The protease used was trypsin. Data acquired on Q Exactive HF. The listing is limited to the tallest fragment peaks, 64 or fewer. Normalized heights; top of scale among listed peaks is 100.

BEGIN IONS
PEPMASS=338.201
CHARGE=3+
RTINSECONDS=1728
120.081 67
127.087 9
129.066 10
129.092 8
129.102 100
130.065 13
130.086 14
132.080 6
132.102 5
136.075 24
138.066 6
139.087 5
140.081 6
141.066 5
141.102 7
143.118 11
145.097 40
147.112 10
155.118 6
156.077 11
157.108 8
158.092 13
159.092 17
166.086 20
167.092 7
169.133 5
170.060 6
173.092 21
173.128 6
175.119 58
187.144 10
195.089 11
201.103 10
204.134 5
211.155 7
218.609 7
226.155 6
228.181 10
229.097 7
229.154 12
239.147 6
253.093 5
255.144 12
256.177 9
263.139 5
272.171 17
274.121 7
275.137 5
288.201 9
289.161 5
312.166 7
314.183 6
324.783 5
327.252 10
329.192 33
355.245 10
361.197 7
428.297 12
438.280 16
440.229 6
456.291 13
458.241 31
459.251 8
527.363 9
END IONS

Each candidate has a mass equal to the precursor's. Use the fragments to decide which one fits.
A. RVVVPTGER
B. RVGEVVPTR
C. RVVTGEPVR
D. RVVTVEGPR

RVVTVEGPR, listed as D. The number of matched b and y ions is 3 for A, 2 for B, 4 for C and 7 for D.

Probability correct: 99%
Matched peaks: 175.12: y1 +R, 272.17: y2 +P, 329.19: y3 +G, 458.24: y4 +E, 256.18: b2 +RV, 355.25: b3 +V, 456.29: b4 +T, 157.11: y1-H2O, 158.09: y1-NH3, 255.14: y2-NH3, 312.17: y3-NH3, 440.23: y4-H2O, 239.15: b2-NH3, 120.08: b2-NH3^2+, 438.28: b4-H2O, 228.18: a2, 327.25: a3, 428.30: a4